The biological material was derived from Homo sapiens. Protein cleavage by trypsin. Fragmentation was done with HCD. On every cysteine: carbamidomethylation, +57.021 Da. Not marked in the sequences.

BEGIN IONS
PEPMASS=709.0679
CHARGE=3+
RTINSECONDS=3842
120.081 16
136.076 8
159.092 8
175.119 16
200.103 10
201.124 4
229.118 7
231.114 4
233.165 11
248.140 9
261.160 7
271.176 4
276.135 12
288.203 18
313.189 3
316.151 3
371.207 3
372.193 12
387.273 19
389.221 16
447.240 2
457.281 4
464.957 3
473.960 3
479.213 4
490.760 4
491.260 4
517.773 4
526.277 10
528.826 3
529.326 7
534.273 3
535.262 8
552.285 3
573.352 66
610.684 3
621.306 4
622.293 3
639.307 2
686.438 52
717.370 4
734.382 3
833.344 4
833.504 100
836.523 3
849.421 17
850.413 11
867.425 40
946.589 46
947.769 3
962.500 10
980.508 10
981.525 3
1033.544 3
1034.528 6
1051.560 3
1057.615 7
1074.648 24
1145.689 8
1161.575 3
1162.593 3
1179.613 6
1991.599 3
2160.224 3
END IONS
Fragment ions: 120.081 imm F | 136.076 imm Y | 159.092 imm W | 175.119 y1 | 200.103 internal-AQ | 201.124 internal-SL | 229.118 internal-LD | 233.165 internal-FI-CO | 248.140 a2 | 261.160 internal-FI | 271.176 y2-NH3 | 276.135 b2 | 288.203 y2 | 313.189 internal-LAQ | 316.151 internal-SLD | 371.207 b3-H2O | 372.193 b3-NH3 | 387.273 y3 | 389.221 b3 | 447.240 internal-FIW | 479.213 internal-YSLD | 534.273 b4-H2O | 535.262 b4-NH3 | 552.285 b4 | 573.352 y4 | 621.306 b5-H2O | 622.293 b5-NH3 | 639.307 b5 | 686.438 y5 | 734.382 b6-H2O | 833.504 y6 | 849.421 b7-H2O | 867.425 b7 | 946.589 y7 | 962.500 b8-H2O | 980.508 b8 | 1033.544 b9-H2O | 1034.528 b9-NH3 | 1051.560 b9 | 1057.615 y8-NH3 | 1074.648 y8 | 1145.689 y9 | 1162.593 b10-NH3 | 1179.613 b10
Possible sequences:
* QFIYSLDLAQLFIWVLR, 0.99
Modifications: none; Molecular formula: C105H157N23O24; Calculated mass: 2124.1772 Da; Intensity explained: 88%; Protein: GDP-L-fucose synthase (GFUS, Q13630); Location: 216-232; Protein's organism: Homo sapiens; Order not shown by the fragments: Q1-F2, L6-D7